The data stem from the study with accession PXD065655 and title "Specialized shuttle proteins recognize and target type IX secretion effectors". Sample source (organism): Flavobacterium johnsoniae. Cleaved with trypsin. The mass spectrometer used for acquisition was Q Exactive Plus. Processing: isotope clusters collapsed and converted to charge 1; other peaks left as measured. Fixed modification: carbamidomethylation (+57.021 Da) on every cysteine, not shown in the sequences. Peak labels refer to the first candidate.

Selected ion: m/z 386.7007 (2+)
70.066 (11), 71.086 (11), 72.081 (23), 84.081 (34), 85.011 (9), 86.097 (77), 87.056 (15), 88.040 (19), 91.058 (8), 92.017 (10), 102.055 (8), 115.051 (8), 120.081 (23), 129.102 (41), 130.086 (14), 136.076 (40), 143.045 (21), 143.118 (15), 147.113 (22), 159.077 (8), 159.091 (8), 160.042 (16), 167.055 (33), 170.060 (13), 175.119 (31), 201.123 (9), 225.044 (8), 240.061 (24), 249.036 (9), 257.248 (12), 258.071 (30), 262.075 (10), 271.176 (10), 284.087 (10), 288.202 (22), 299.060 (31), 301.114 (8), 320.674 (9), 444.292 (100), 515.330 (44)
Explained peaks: immonium V (72.081); immonium L/I (86.097); immonium N (87.056); immonium D (88.040); a1 (115.051); b1 (143.045); y1 (175.119); b2-H2O (240.061); b2 (258.071); y2-NH3 (271.176); y2 (288.202); a3 (301.114); y4 (444.292); y5 (515.330)
Proposed peptide: (+27.99)-NDAGVIR
Confidence in the match: strong, 85%
Also possible: nothing close
Mods: formylation on the N-terminus; Elemental formula: C31H53N11O12; Theoretical neutral mass: 771.3875 Da; Intensity explained: 50%; Backbone bonds with an ion: 5 of 6; From protein: Predicted pyrophosphatase or phosphodiesterase, AlkP superfamily (SAMN05444388_102662, A0A1M5JRF8); Residues: 252-258; Measured neutral mass: 771.387 Da